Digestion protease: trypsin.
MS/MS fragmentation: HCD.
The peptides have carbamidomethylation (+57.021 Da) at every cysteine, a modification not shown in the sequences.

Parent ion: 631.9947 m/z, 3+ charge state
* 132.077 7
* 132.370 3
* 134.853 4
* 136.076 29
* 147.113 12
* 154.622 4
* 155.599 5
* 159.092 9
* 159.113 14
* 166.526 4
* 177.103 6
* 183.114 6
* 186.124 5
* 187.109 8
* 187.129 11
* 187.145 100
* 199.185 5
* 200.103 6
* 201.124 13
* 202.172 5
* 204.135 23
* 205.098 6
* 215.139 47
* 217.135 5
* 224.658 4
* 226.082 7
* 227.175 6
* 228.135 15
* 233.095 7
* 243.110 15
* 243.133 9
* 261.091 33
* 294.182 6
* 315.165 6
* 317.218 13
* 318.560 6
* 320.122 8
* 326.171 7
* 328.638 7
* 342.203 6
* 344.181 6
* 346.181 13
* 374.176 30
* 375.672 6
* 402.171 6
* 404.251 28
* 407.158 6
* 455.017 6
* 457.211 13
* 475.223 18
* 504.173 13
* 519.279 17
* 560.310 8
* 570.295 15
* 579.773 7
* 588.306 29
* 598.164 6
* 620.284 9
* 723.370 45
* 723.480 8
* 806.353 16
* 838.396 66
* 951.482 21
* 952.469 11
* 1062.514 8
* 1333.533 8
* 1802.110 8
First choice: TLMELLNQLDGFDSLGK (very high, 99%)
Formula: C83H136N20O28S
Matched intensity: 72%
Backbone bonds with an ion: 12 of 16
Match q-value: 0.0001
Measured neutral mass: 1892.962 Da
Order not shown by the fragments: T1-L2, L6-Q8, G11-F12
Annotation:
  147.113 y1
  159.113 y3 2+
  177.103 internal GF-CO
  183.114 internal SL-H2O
  186.124 y2-H2O
  187.109 y2-NH3
  187.145 a2
  201.124 internal SL
  204.135 y2
  205.098 internal GF
  215.139 b2
  227.175 internal LL
  228.135 internal LN
  233.095 internal ME-CO
  243.110 internal NQ
  243.133 internal EL
  261.091 internal ME
  317.218 y3
  320.122 internal DGF
  346.181 b3
  374.176 internal LME
  404.251 y4
  407.158 internal GFDS
  457.211 b4-H2O
  475.223 b4
  519.279 y5
  560.310 a5
  570.295 b5-H2O
  588.306 b5
  723.370 y7
  838.396 y8
  951.482 y9
  1062.514 y10-NH3